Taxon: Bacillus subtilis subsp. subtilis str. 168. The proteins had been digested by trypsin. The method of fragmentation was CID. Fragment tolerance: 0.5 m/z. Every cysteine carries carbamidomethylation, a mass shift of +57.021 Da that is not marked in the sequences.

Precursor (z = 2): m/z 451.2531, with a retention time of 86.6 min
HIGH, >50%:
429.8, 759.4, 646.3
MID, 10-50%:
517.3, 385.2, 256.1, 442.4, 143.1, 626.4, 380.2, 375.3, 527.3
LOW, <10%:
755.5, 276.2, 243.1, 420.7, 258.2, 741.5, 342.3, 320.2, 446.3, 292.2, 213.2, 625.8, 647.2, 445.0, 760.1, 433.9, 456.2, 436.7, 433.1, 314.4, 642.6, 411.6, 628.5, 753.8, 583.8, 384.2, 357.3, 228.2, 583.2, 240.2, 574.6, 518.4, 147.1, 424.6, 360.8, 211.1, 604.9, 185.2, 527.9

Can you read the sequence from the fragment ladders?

The precursor's neutral mass is 900.492 Da, given m/z 451.2531 and charge 2+.

y ions: C-terminus first, starting mass water plus a proton (19.018):
y1 147.1: +128.1 = K/Q
y2 276.2: +129.1 = E
y3 375.3: +99.1 = V
y4 446.3: +71.0 = A
y5 517.3: +71.0 = A
y6 646.3: +129.0 = E
y7 759.4: +113.1 = L/I
Going from the last y ion to the whole peptide (MH+): 142.1 = a mass that would fit A + A

b fragments, read from the N-terminus, starting with one proton (1.007):
b? 143.1: +142.1 = a mass that would fit A + A
b? 256.1: +113.0 = L/I
b? 385.2: +129.1 = E
b? 456.2: +71.0 = A
b? 527.3: +71.1 = A
b? 626.4: +99.1 = V
b? 755.5: +129.1 = E
Between the last b ion and the whole peptide (MH+ - H2O): 128.0 = K/Q

What the steps support is <gap 142.1>LEAAVE(K/Q); they leave the rest open. Read L as L or I.

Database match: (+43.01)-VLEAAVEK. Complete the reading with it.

- (+43.01)-V: calculated 142.074, observed 142.1
Calculated mass 900.492 Da; observed 900.492 Da.

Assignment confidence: 85%
What each peak is: 147.1: y1, 276.2: y2, 375.3: y3, 446.3: y4, 517.3: y5, 646.3: y6, 759.4: y7, 380.2: y7²⁺, 143.1: b1, 256.1: b2, 385.2: b3, 456.2: b4, 527.3: b5, 626.4: b6, 755.5: b7, 258.2: y2-H2O, 741.5: y7-H2O, 442.4: parent-H2O²⁺, 518.4: y5 iso1, 647.2: y6 iso1